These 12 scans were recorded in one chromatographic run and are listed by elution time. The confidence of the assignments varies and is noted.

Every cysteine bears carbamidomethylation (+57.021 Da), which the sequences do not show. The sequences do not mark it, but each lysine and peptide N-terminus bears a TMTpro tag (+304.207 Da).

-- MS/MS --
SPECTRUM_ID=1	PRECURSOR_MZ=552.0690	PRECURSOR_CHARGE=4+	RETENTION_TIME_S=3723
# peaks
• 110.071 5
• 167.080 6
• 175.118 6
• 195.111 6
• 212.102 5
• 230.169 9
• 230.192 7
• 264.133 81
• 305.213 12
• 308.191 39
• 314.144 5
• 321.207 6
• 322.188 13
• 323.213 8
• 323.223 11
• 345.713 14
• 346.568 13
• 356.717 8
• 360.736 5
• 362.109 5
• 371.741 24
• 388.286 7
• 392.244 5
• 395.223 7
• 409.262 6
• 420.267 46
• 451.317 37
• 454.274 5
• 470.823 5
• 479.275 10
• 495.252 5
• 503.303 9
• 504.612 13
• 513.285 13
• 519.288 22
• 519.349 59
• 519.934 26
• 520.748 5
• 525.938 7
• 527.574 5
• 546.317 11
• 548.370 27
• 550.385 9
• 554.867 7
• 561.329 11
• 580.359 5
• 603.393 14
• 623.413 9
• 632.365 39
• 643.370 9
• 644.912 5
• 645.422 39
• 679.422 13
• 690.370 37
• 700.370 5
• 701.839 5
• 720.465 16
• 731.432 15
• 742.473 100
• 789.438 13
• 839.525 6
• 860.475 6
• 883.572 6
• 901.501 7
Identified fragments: 451.317 [y(1)]; 470.823 [y(3) 2+]; 519.349 [y(4) 2+]; 346.568 [y(4) 3+]; 554.867 [y(5) 2+]; 603.393 [y(6) 2+]; 561.329 [b(4)]; 632.365 [b(5)]; 731.432 [b(6)]; 644.912 [y(7)-H3PO4 2+]; 901.501 [b(8)-H3PO4]; 305.213 [tag ion]
Sequence: AAGGAVST[+79.9663]PAPGKK as its M+1 isotope - 0.85; alternatively AAGGAVS[+79.9663]TPAPGKK as its M+1 isotope - 0.05

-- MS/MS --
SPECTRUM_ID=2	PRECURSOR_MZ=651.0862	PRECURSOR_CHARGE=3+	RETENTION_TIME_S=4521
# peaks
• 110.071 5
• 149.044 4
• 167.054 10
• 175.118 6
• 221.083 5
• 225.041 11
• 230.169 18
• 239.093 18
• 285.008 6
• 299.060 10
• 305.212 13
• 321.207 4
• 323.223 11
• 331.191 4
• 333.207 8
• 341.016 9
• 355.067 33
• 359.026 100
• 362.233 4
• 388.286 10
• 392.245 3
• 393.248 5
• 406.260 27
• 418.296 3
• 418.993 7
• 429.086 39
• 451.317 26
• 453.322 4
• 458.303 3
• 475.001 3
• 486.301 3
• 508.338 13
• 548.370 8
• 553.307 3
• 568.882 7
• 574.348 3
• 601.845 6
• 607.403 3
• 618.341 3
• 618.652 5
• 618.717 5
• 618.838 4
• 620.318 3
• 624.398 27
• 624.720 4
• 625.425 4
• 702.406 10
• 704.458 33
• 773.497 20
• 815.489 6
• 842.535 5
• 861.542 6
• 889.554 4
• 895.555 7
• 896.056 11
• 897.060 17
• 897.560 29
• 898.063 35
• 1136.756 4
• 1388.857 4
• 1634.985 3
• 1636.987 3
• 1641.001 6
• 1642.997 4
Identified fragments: 451.317 [y(1)]; 508.338 [y(2)]; 607.403 [y(3)]; 704.458 [y(4)]; 1136.756 [y(5)]; 568.882 [y(5) 2+]; 625.425 [y(6) 2+]; 773.497 [y(9) 2+]; 406.260 [b(1)]; 574.348 [b(3)]; 702.406 [b(4)]; 815.489 [b(5)]; 624.398 [b(6) 2+]; 842.535 [int PAQIK]; 305.212 [tag ion]
Sequence: TPAQIKPVGK - 0.99

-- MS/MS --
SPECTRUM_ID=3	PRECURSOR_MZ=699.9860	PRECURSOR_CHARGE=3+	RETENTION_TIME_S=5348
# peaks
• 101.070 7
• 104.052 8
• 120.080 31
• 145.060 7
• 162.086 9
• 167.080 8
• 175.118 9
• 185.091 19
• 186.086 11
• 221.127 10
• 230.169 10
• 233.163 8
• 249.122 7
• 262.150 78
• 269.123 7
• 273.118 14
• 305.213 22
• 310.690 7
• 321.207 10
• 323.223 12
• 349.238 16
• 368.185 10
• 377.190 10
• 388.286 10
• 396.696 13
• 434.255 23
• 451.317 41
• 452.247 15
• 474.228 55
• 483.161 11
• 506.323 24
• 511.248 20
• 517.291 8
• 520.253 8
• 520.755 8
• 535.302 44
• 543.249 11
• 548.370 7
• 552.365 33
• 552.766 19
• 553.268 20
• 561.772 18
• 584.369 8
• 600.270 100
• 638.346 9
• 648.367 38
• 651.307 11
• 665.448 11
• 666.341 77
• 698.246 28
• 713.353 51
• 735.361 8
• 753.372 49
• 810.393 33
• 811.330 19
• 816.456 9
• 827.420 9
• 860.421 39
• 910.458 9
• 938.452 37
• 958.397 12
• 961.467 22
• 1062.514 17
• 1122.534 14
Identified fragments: 175.118 [y(1)]; 262.150 [y(2)]; 474.228 [y(4)]; 698.246 [y(6)]; 811.330 [y(7)]; 958.397 [y(8)]; 434.255 [b(1)]; 535.302 [b(2)]; 666.341 [b(3)]; 753.372 [b(4)]; 810.393 [b(5)]; 938.452 [b(6)]; 543.249 [y(5)-H3PO4]; 600.270 [y(6)-H3PO4]; 713.353 [y(7)-H3PO4]; 860.421 [y(8)-H3PO4]; 961.467 [y(9)-H3PO4]; 1062.514 [y(10)-H3PO4]; 517.291 [b(2)-H2O]; 735.361 [b(4)-H2O]; 1122.534 [b(8)-H2O]; 638.346 [a(3)]; 910.458 [a(6)]; 145.060 [int SG]; 186.086 [int GQ]; 221.127 [int TF-CO]; 249.122 [int TF]; 273.118 [int SGQ]; 101.070 [imm(Q)]; 104.052 [imm(M)]; 120.080 [imm(F)]; 305.213 [tag ion]
Sequence: ETMSGQTTFLGS[+79.9663]PDSR - 0.99

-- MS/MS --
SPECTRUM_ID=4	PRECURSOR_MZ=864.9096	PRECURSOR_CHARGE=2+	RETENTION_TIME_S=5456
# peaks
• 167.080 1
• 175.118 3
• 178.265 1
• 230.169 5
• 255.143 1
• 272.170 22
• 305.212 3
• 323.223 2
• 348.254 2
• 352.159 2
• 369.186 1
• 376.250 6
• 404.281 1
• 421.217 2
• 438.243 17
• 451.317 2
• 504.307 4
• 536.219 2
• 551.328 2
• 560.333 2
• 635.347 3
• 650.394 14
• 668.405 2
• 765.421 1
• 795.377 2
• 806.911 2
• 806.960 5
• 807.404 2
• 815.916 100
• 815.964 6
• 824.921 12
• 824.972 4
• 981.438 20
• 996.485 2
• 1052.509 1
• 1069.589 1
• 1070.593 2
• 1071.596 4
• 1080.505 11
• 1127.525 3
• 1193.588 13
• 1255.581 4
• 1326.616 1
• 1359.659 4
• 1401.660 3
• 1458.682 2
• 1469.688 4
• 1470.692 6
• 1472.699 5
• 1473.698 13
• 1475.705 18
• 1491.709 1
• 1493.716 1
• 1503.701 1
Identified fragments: 175.118 [y(1)]; 272.170 [y(2)]; 536.219 [y(4)]; 376.250 [b(1)]; 504.307 [b(2)]; 635.347 [b(3)]; 795.377 [b(4)]; 981.438 [b(6)]; 1080.505 [b(7)]; 1193.588 [b(8)]; 255.143 [y(2)-NH3]; 438.243 [y(4)-H3PO4]; 551.328 [y(5)-H3PO4]; 650.394 [y(6)-H3PO4]; 765.421 [y(7)-H3PO4]; 996.485 [y(9)-H3PO4]; 1127.525 [y(10)-H3PO4]; 1255.581 [y(11)-H3PO4]; 1359.659 [b(10)-H3PO4]; 348.254 [a(1)]; 1052.509 [a(7)]; 815.916 [parent-H3PO4 2+]; 305.212 [tag ion]
Sequence: AQMCADVLPS[+79.9663]PR - 0.99

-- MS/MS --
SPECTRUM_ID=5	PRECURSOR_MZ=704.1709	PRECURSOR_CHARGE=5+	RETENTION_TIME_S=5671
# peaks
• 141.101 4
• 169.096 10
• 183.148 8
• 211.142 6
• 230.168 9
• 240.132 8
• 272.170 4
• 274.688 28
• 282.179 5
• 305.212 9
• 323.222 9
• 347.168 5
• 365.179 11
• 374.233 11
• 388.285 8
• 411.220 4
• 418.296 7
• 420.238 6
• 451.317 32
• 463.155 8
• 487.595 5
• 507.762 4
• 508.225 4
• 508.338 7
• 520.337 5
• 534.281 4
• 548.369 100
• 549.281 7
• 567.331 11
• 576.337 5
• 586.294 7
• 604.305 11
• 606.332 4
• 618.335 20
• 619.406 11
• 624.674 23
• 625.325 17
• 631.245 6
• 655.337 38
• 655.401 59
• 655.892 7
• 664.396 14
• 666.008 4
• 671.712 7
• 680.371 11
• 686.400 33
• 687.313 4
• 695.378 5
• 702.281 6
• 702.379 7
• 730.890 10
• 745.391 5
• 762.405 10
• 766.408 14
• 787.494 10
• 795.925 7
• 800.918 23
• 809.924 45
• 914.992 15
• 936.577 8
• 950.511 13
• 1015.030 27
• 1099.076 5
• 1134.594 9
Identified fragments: 451.317 [y(1)]; 548.369 [y(2)]; 274.688 [y(2) 2+]; 619.406 [y(3)]; 787.494 [y(5)]; 625.325 [y(9) 2+]; 420.238 [b(1)]; 549.281 [b(2)]; 618.335 [b(9) 2+]; 702.379 [b(11) 2+]; 730.890 [b(12) 2+]; 766.408 [b(13) 2+]; 809.924 [b(14) 2+]; 914.992 [b(16) 2+]; 950.511 [b(17) 2+]; 1015.030 [b(18) 2+]; 1099.076 [b(20) 2+]; 1134.594 [b(21) 2+]; 576.337 [y(9)-H3PO4 2+]; 800.918 [b(14)-H2O 2+]; 141.101 [int PA-CO]; 169.096 [int PA]; 183.148 [int PL-CO]; 211.142 [int PL]; 240.132 [int APA]; 282.179 [int PLA]; 411.220 [int PLAE]; 463.155 [int PPST[+79.9663]]; 631.245 [int PPST[+79.9663]PA]; 305.212 [tag ion]
Sequence: DEPPARPPAPAGASPLAEPAAPPST[+79.9663]PAAPK - 0.75; alternatively DEPPARPPAPAGASPLAEPAAPPS[+79.9663]TPAAPK - 0.25

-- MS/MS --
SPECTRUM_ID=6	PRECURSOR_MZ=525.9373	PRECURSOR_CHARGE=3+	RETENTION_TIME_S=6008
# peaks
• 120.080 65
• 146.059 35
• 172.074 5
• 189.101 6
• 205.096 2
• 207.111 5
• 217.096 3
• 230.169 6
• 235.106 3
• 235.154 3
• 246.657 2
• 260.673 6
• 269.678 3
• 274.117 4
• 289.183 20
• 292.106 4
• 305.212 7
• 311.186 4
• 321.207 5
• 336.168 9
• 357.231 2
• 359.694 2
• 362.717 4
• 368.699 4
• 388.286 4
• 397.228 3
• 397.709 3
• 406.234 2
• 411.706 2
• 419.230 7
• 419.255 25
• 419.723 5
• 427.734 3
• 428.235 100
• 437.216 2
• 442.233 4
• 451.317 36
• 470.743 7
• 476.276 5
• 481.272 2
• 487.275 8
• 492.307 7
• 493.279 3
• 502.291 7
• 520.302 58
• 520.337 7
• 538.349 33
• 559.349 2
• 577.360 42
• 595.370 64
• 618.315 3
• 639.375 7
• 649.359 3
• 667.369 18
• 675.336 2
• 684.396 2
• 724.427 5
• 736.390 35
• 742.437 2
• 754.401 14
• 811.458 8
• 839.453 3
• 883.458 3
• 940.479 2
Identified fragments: 451.317 [y(1)]; 618.315 [y(2)]; 675.336 [y(3)]; 411.706 [y(4) 2+]; 419.255 [b(1)]; 520.302 [b(2)]; 667.369 [b(3)]; 754.401 [b(4)]; 520.337 [y(2)-H3PO4]; 260.673 [y(2)-H3PO4 2+]; 577.360 [y(3)-H3PO4]; 289.183 [y(3)-H3PO4 2+]; 724.427 [y(4)-H3PO4]; 362.717 [y(4)-H3PO4 2+]; 811.458 [y(5)-H3PO4]; 406.234 [y(5)-H3PO4 2+]; 502.291 [b(2)-H2O]; 649.359 [b(3)-H2O]; 736.390 [b(4)-H2O]; 883.458 [b(5)-H2O]; 940.479 [b(6)-H2O]; 492.307 [a(2)]; 639.375 [a(3)]; 493.279 [parent-H3PO4 3+]; 205.096 [int FG]; 207.111 [int FS-CO]; 217.096 [int FS-H2O]; 235.106 [int FS]; 120.080 [imm(F)]; 305.212 [tag ion]
Sequence: NTFSFGS[+79.9663]K - 0.60; alternatively NTFS[+79.9663]FGSK - 0.25; alternatively none of these - 0.15

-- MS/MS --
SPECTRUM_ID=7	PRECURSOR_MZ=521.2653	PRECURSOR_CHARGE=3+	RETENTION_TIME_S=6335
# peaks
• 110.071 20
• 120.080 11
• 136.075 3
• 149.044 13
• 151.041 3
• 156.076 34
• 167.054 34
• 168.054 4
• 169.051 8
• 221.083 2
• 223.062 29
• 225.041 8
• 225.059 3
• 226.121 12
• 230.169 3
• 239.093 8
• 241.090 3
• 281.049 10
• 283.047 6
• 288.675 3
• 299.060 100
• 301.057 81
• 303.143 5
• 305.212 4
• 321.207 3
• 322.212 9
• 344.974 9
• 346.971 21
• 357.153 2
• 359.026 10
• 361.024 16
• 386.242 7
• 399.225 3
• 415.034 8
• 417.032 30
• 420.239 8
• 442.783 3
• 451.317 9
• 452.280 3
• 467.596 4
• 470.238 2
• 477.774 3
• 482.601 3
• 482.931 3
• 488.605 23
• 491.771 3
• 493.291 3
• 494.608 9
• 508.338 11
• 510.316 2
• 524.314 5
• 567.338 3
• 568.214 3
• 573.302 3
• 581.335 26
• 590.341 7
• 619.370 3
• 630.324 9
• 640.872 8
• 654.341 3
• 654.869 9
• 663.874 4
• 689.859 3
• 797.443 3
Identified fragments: 156.076 [y(1)]; 303.143 [y(2)]; 491.771 [b(5) 2+]; 573.302 [b(6) 2+]; 630.324 [b(7) 2+]; 322.212 [b(3)-H3PO4 2+]; 386.242 [b(4)-H3PO4 2+]; 442.783 [b(5)-H3PO4 2+]; 524.314 [b(6)-H3PO4 2+]; 581.335 [b(7)-H3PO4 2+]; 654.869 [b(8)-H3PO4 2+]; 488.605 [parent-H3PO4 3+]; 110.071 [imm(H)]; 120.080 [imm(F)]; 136.075 [imm(Y)]; 305.212 [tag ion]
Sequence: RLS[+79.9663]QLYNFH - 0.95

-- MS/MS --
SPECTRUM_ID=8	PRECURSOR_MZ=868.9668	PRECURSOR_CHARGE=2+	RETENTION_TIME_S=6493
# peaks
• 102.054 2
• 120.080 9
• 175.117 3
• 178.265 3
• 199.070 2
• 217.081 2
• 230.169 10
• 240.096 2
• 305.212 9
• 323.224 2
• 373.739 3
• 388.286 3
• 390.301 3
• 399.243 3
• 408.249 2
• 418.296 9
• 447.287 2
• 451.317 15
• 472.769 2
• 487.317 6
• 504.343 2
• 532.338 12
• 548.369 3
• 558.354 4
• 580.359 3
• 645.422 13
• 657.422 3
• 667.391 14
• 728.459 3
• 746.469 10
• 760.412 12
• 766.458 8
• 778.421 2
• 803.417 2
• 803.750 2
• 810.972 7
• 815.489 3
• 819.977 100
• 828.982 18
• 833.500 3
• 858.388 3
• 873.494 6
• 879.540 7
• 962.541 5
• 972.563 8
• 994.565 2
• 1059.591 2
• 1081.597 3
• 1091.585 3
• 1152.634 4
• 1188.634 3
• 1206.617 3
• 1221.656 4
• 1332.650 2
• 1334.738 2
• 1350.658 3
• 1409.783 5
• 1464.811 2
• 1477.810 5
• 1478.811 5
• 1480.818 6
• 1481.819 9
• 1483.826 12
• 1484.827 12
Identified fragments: 451.317 [y(1)]; 580.359 [y(2)]; 667.391 [y(3)]; 766.458 [y(4)]; 879.540 [y(5)]; 994.565 [y(6)]; 1081.597 [y(7)]; 1152.634 [y(8)]; 418.296 [b(1)]; 858.388 [b(5)]; 1221.656 [y(9)-H3PO4]; 487.317 [b(2)-H3PO4]; 558.354 [b(3)-H3PO4]; 760.412 [b(5)-H3PO4]; 873.494 [b(6)-H3PO4]; 972.563 [b(7)-H3PO4]; 1059.591 [b(8)-H3PO4]; 1188.634 [b(9)-H3PO4]; 390.301 [a(1)]; 819.977 [parent-H3PO4 2+]; 199.070 [int SE-H2O]; 217.081 [int SE]; 102.054 [imm(E)]; 305.212 [tag ion]
Sequence: LS[+79.9663]ASDIVSEK - 0.99

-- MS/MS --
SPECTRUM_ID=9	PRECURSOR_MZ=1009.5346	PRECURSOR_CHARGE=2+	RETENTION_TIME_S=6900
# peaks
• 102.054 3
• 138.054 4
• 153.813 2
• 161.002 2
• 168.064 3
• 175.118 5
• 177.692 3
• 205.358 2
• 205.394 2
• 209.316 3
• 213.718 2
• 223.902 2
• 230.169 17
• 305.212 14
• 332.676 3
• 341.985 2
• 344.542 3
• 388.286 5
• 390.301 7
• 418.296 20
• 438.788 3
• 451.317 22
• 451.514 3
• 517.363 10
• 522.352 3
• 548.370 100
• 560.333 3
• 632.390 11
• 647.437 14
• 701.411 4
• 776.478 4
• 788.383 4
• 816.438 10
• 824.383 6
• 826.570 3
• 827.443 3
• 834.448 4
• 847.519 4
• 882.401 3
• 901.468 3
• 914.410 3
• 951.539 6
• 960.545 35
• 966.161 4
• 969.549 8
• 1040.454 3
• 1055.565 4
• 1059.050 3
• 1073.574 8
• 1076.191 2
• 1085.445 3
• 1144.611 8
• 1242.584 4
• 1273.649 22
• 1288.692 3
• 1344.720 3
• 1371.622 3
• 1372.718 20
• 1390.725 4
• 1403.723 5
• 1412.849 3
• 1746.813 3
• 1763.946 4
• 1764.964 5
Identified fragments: 451.317 [y(1)]; 548.370 [y(2)]; 647.437 [y(3)]; 776.478 [y(4)]; 847.519 [y(5)]; 418.296 [b(1)]; 517.363 [b(2)]; 632.390 [b(3)]; 914.410 [b(5)]; 1242.584 [b(9)]; 1371.622 [b(10)]; 1288.692 [y(10)-H3PO4]; 1403.723 [y(11)-H3PO4]; 701.411 [b(4)-H3PO4]; 816.438 [b(5)-H3PO4]; 1040.454 [b(7)-H2O]; 1073.574 [b(8)-H3PO4]; 1144.611 [b(9)-H3PO4]; 1273.649 [b(10)-H3PO4]; 1372.718 [b(11)-H3PO4]; 390.301 [a(1)]; 960.545 [parent-H3PO4 2+]; 102.054 [imm(E)]; 305.212 [tag ion]
Sequence: LVDS[+79.9663]DGSLAEVPK - 0.85; alternatively LVDSDGS[+79.9663]LAEVPK - 0.15

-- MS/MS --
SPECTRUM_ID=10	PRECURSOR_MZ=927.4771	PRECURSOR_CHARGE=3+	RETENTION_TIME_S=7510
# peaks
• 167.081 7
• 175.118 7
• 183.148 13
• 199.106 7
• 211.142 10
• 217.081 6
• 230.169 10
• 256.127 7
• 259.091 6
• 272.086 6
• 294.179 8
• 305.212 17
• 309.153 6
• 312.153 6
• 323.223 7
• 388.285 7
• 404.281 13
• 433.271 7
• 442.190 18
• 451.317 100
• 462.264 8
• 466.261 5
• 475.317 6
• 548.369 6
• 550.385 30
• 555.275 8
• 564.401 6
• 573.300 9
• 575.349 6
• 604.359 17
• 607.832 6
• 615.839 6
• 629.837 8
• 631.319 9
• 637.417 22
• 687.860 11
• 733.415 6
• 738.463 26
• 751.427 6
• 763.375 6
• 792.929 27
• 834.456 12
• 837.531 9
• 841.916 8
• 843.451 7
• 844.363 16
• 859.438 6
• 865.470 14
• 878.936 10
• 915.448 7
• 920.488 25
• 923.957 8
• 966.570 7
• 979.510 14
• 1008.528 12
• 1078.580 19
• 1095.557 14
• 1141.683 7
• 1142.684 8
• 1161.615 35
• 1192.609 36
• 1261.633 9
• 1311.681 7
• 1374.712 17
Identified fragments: 451.317 [y(1)]; 550.385 [y(2)]; 637.417 [y(3)]; 738.463 [y(4)]; 837.531 [y(5)]; 966.570 [y(6)]; 1311.681 [y(9)]; 404.281 [b(1)]; 475.317 [b(2)]; 604.359 [b(3)]; 751.427 [b(4)]; 865.470 [b(5)]; 979.510 [b(6)]; 1078.580 [b(7)]; 733.415 [b(4)-H2O]; 1161.615 [b(8)-H3PO4]; 183.148 [int PL-CO]; 211.142 [int PL]; 217.081 [int SE]; 259.091 [int EE]; 305.212 [tag ion]
Sequence: VAEFNNVT[+79.9663]PLSEEEVTSVK - 0.99

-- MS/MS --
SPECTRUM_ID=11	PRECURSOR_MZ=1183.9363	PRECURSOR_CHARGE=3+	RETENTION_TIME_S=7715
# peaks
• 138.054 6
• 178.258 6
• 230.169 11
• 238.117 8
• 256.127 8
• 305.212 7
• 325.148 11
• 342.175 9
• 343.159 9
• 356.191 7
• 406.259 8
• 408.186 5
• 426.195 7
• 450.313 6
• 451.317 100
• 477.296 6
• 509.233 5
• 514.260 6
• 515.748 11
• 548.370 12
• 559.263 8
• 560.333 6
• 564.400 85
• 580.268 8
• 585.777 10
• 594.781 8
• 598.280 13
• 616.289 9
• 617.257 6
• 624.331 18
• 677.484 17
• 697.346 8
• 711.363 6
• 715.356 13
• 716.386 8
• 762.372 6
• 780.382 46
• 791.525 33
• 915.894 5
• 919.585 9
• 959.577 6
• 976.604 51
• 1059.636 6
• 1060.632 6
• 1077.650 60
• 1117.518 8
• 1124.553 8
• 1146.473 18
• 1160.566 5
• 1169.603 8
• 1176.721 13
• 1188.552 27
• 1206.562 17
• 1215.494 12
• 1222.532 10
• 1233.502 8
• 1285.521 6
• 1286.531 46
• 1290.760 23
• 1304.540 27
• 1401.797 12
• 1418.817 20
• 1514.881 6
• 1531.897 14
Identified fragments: 451.317 [y(1)]; 564.400 [y(2)]; 677.484 [y(3)]; 791.525 [y(4)]; 919.585 [y(5)]; 976.604 [y(6)]; 1077.650 [y(7)]; 1176.721 [y(8)]; 1290.760 [y(9)]; 1418.817 [y(10)]; 1531.897 [y(11)]; 406.259 [b(1)]; 477.296 [b(2)]; 624.331 [b(3)]; 711.363 [b(4)]; 1146.473 [b(8)]; 1233.502 [b(9)]; 1304.540 [b(10)]; 959.577 [y(6)-NH3]; 1059.636 [y(7)-H2O]; 1060.632 [y(7)-NH3]; 1401.797 [y(10)-NH3]; 1514.881 [y(11)-NH3]; 560.333 [b(3)-CH4SO]; 780.382 [b(5)-H3PO4]; 1215.494 [b(9)-H2O]; 1206.562 [b(10)-H3PO4]; 1286.531 [b(10)-H2O]; 238.117 [int SAP-H2O]; 256.127 [int SAP]; 342.175 [int QNV]; 343.159 [int SAPS]; 356.191 [int IQN]; 305.212 [tag ion]
Sequence: TAM[+15.9949]SS[+79.9663]PGNSAPSASTTAVIQNVTGQNIIK - 0.95

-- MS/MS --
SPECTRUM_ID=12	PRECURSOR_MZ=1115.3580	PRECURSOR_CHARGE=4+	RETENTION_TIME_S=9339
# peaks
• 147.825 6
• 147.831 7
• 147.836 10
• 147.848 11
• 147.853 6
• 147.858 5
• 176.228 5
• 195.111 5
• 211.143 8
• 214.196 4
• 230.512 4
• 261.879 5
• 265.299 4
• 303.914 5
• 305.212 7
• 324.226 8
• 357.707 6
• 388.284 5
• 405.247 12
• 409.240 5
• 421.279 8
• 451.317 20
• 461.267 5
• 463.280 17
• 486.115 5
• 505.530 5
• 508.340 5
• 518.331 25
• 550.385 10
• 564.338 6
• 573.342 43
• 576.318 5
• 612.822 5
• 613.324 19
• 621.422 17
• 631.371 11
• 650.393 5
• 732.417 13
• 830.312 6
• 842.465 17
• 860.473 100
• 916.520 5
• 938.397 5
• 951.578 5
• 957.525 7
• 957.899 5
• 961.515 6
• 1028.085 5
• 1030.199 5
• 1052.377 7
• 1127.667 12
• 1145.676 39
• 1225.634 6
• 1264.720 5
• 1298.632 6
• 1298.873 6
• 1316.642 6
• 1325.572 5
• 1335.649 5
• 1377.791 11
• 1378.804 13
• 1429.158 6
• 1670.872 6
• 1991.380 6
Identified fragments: 451.317 [y(1)]; 550.385 [y(2)]; 621.422 [y(3)]; 951.578 [y(7)]; 1145.676 [y(9)]; 573.342 [y(9) 2+]; 463.280 [b(2)]; 631.371 [b(4)]; 732.417 [b(5)]; 860.473 [b(6)]; 957.525 [b(7)]; 1264.720 [b(10)]; 1377.791 [b(11)]; 1127.667 [y(9)-H2O]; 564.338 [y(9)-H2O 2+]; 842.465 [b(6)-H2O]; 195.111 [int PP]; 211.143 [int PL]; 324.226 [int PLL]; 405.247 [int PPPL]; 409.240 [int PTPL]; 421.279 [int PPLL]; 518.331 [int PPPLL]; 305.212 [tag ion]; 1378.804 [b(11) iso1]
Sequence: ASPATQPPPLLPPST[+79.9663]PGPDATVVGSAPTPLLPPSATAAVK as its M+1 isotope - 0.30; alternatively ASPATQPPPLLPPSTPGPDATVVGSAPT[+79.9663]PLLPPSATAAVK as its M+1 isotope - 0.25; alternatively ASPATQPPPLLPPS[+79.9663]TPGPDATVVGSAPTPLLPPSATAAVK as its M+1 isotope - 0.15; alternatively ASPATQPPPLLPPSTPGPDATVVGS[+79.9663]APTPLLPPSATAAVK as its M+1 isotope - 0.10; alternatively none of these - 0.20

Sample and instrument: Sample details: fraction: 6. Digestion protease: trypsin. The fragments were produced by HCD.